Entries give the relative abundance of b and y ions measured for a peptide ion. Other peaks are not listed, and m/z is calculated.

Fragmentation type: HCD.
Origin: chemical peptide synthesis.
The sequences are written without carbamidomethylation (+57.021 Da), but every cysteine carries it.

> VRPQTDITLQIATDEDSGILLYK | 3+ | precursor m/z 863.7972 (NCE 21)
147.11 : 0.29 y1
310.18 : 0.63 y2
423.26 : 0.35 y3
512.79 : 0.17 b9++
536.34 : 0.37 y4
576.82 : 0.82 b10++
633.36 : 0.95 b11++
662.84 : 0.15 y12++
668.88 : 0.43 b12++
719.41 : 0.53 b13++
783.41 : 0.18 y14++
793.48 : 0.12 y7
810.45 : 0.24 b7
908.51 : 0.30 y8
911.49 : 0.23 b8
970.98 : 0.13 b18++
1024.58 : 0.29 b9
1027.52 : 0.17 b19++
1037.55 : 0.31 y9
1084.07 : 0.24 b20++
1140.61 : 0.23 b21++
1152.58 : 0.87 y10
1253.63 : 1.00 y11
1324.66 : 0.73 y12
1437.75 : 0.22 y13

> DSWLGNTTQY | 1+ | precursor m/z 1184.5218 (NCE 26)
310.14 : 0.43 y2
389.15 : 0.66 b3
411.19 : 0.23 y3
502.23 : 0.80 b4
512.24 : 0.16 y4
559.25 : 0.23 b5
626.28 : 0.19 y5
673.29 : 0.31 b6
683.30 : 0.52 y6
774.34 : 1.00 b7
796.38 : 0.60 y7
875.39 : 0.23 b8
982.46 : 0.33 y8
1003.45 : 0.22 b9
1069.49 : 0.02 y9

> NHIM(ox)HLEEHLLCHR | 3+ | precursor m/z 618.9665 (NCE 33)
175.12 : 0.39 y1
252.11 : 0.98 b2
312.18 : 0.09 y2
325.15 : 0.07 b5++
365.19 : 0.22 b3
418.22 : 0.32 y6++
446.21 : 0.12 b7++
472.21 : 0.45 y3
482.74 : 0.17 y7++
512.23 : 0.08 b4
547.26 : 0.19 y8++
579.26 : 0.27 b9++
585.29 : 1.00 y4
603.81 : 0.20 y9++
635.80 : 0.07 b10++
649.29 : 0.16 b5
672.34 : 0.46 y10++
692.35 : 0.08 b11++
698.38 : 0.66 y5
745.85 : 0.28 y11++
802.40 : 0.37 y12++
835.44 : 0.57 y6
891.41 : 0.10 b7
964.48 : 0.16 y7
1020.46 : 0.17 b8
1093.52 : 0.27 y8

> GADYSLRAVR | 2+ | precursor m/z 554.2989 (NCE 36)
129.07 : 0.14 b2
175.12 : 0.36 y1
244.09 : 0.21 b3
274.19 : 0.03 y2
307.71 : 0.02 y5++
345.22 : 0.10 y3
351.22 : 0.05 y6++
407.16 : 0.01 b4
432.76 : 1.00 y7++
490.27 : 0.07 y8++
494.19 : 0.02 b5
525.79 : 0.02 y9++
614.41 : 0.01 y5
701.44 : 0.02 y6
763.37 : 0.07 b7
834.41 : 0.07 b8
933.48 : 0.10 b9

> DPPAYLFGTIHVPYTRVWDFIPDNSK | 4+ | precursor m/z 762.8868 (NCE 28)
147.11 : 0.06 y1
213.09 : 0.55 b2
234.14 : 0.08 y2
310.14 : 0.23 b3
348.19 : 0.23 y3
381.18 : 0.18 b4
463.21 : 0.03 y4
544.24 : 0.08 b5
560.27 : 0.65 y5
561.27 : 0.19 y9++
606.81 : 0.03 b11++
656.34 : 0.04 b12++
657.32 : 0.06 b6
658.67 : 0.05 y16+++
673.35 : 0.04 y6
688.85 : 0.02 y11++
696.36 : 0.03 y17+++
705.37 : 0.02 b18+++
739.38 : 0.03 y12++
749.05 : 0.07 y19+++
792.73 : 0.03 b20+++
798.07 : 0.16 y20+++
820.42 : 0.14 y7
830.43 : 0.04 b21+++
835.77 : 0.21 y21+++
861.41 : 0.05 b8
869.43 : 1.00 y14++
890.12 : 0.30 y22+++
913.80 : 0.20 y23+++
918.97 : 0.19 y15++
935.45 : 0.04 y8
946.15 : 0.83 y24+++
987.50 : 0.24 y16++
1044.04 : 0.06 y17++
1094.56 : 0.06 y18++
1115.06 : 0.02 b19++
1121.53 : 0.02 y9
1123.07 : 0.17 y19++
1188.59 : 0.03 b20++
1196.61 : 0.22 y20++
1245.14 : 0.04 b21++
1253.15 : 0.06 y21++
1334.68 : 0.02 y22++
1737.86 : 0.08 y14

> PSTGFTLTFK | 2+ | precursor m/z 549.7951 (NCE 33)
147.11 : 0.27 y1
185.09 : 0.55 b2
286.14 : 0.07 b3
294.18 : 0.28 y2
343.16 : 0.05 b4
395.23 : 0.36 y3
490.23 : 0.06 b5
508.31 : 0.16 y4
591.28 : 0.04 b6
609.36 : 0.24 y5
704.36 : 0.04 b7
756.43 : 0.17 y6
805.41 : 0.02 b8
813.45 : 0.49 y7
914.50 : 0.76 y8
1001.53 : 1.00 y9

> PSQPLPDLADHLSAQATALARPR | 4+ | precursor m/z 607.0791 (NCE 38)
175.12 : 0.16 y1
185.09 : 0.29 b2
272.17 : 0.14 y2
313.15 : 0.22 b3
392.74 : 0.05 y7++
410.20 : 0.06 b4
428.26 : 0.08 y8++
428.27 : 0.08 y3
464.60 : 0.12 y13+++
492.29 : 0.04 y9++
499.31 : 0.06 y4
502.94 : 0.06 y14+++
523.29 : 0.04 b5
526.62 : 0.07 y15+++
527.81 : 0.10 y10++
564.32 : 0.31 y16+++
571.33 : 0.72 y11++
602.66 : 0.12 y17+++
612.39 : 0.06 y5
627.87 : 0.48 y12++
635.01 : 0.99 y18+++
672.70 : 0.09 y19+++
683.43 : 0.05 y6
696.40 : 0.94 y13++
753.91 : 0.35 y14++
789.43 : 0.35 y15++
845.97 : 0.35 y16++
855.52 : 0.05 y8
903.48 : 0.22 y17++
952.01 : 1.00 y18++
1057.08 : 0.13 y20++
1141.64 : 0.08 y11

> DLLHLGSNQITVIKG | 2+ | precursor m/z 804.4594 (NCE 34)
204.13 : 1.00 y2
229.12 : 0.40 b2
317.22 : 0.37 y3
342.20 : 0.09 b3
416.29 : 0.10 y4
425.72 : 0.08 b8++
479.26 : 0.90 b4
489.75 : 0.31 b9++
517.33 : 0.20 y5
546.30 : 0.07 b10++
592.35 : 0.44 b5
596.82 : 0.41 b11++
633.86 : 0.32 y12++
649.37 : 0.13 b6
690.40 : 0.04 y13++
736.40 : 0.08 b7
850.44 : 0.17 b8
978.50 : 0.59 b9
1016.57 : 0.41 y10
1091.58 : 0.28 b10
1129.66 : 0.27 y11
1192.63 : 0.20 b11
1266.72 : 0.10 y12
1291.70 : 0.21 b12

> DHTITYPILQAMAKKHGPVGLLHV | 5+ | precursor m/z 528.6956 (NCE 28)
118.09 : 0.16 y1
253.09 : 0.07 b2
255.15 : 0.05 y2
284.64 : 0.02 b5++
354.14 : 0.07 b3
368.23 : 0.02 y3
396.24 : 0.02 y8++
414.70 : 0.02 b7++
464.77 : 0.05 y9++
467.22 : 0.06 b4
538.33 : 0.03 y5
567.00 : 0.33 y16+++
568.27 : 0.31 b5
604.69 : 0.17 y17+++
628.39 : 0.08 y12++
637.04 : 1.00 y18+++
691.40 : 0.03 y19+++
693.91 : 0.04 y13++
729.42 : 0.10 y14++
731.34 : 0.10 b6
734.46 : 0.02 y7
791.48 : 0.05 y8
793.45 : 0.05 y15++
850.00 : 0.13 y16++

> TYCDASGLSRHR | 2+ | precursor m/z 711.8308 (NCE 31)
175.12 : 0.44 y1
265.12 : 0.08 b2
312.18 : 0.12 y2
363.21 : 0.02 y6++
406.73 : 0.04 y7++
425.15 : 0.01 b3
442.25 : 1.00 y8++
499.76 : 0.04 y9++
540.18 : 0.03 b4
555.31 : 0.02 y4
579.78 : 0.12 y10++
611.21 : 0.01 b5
661.31 : 0.06 y11++
698.24 : 0.01 b6
725.42 : 0.02 y6
755.27 : 0.01 b7
812.45 : 0.03 y7
883.49 : 0.04 y8
998.51 : 0.02 y9
1111.48 : 0.09 b10
1158.54 : 0.03 y10
1248.54 : 0.23 b11

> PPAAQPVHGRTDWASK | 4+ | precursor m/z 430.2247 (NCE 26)
147.11 : 0.10 y1
195.11 : 0.02 b2
234.14 : 0.13 y2
266.15 : 0.02 b3
305.18 : 0.04 y3
337.19 : 0.10 b4
353.18 : 0.12 y9+++
399.72 : 0.02 b8++
409.88 : 0.14 b12+++
418.55 : 0.12 y11+++
460.73 : 0.15 y8++
461.24 : 0.08 y12+++
465.25 : 0.54 b5
471.91 : 0.02 b13+++
484.92 : 0.02 y13+++
491.26 : 0.17 y4
495.58 : 0.07 b14+++
508.60 : 0.03 y14+++
524.60 : 0.08 b15+++
529.26 : 1.00 y9++
540.95 : 0.82 y15+++
562.30 : 0.01 b6
578.80 : 0.08 y10++
606.29 : 0.03 y5
614.32 : 0.04 b12++
627.32 : 0.69 y11++
661.37 : 0.06 b7
691.35 : 0.04 y12++
707.35 : 0.04 b13++
726.87 : 0.26 y13++
742.87 : 0.06 b14++
762.39 : 0.27 y14++
920.46 : 0.04 y8
1057.52 : 0.02 y9
1253.64 : 0.02 y11

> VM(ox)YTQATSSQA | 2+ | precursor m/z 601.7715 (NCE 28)
218.11 : 0.98 y2
247.11 : 0.89 b2
305.15 : 0.45 y3
392.18 : 0.47 y4
410.17 : 0.49 b3
493.23 : 0.61 y5
511.22 : 0.35 b4
564.26 : 0.29 y6
639.28 : 0.59 b5
692.32 : 0.19 y7
710.32 : 1.00 b6
811.37 : 0.56 b7
898.40 : 0.18 b8

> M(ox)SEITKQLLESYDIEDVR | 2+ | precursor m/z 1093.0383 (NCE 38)
175.12 : 0.21 y1
235.07 : 0.43 b2
274.19 : 1.00 y2
364.12 : 0.41 b3
389.21 : 0.11 y3
477.20 : 0.05 b4
518.26 : 0.03 y4
631.34 : 0.32 y5
746.37 : 0.06 y6
834.40 : 0.02 b7
834.41 : 0.02 b14++
909.43 : 0.06 y7
996.46 : 0.18 y8
1125.51 : 0.15 y9
1238.59 : 0.19 y10
1351.67 : 0.16 y11
1479.73 : 0.10 y12

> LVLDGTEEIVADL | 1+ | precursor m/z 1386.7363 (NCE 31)
213.16 : 0.21 b2
247.13 : 0.03 y2
318.17 : 0.02 y3
326.24 : 0.07 b3
417.23 : 0.03 y4
441.27 : 0.14 b4
498.29 : 0.05 b5
599.34 : 0.13 b6
728.38 : 0.21 b7
857.43 : 1.00 b8
970.51 : 0.29 b9
1069.58 : 0.06 b10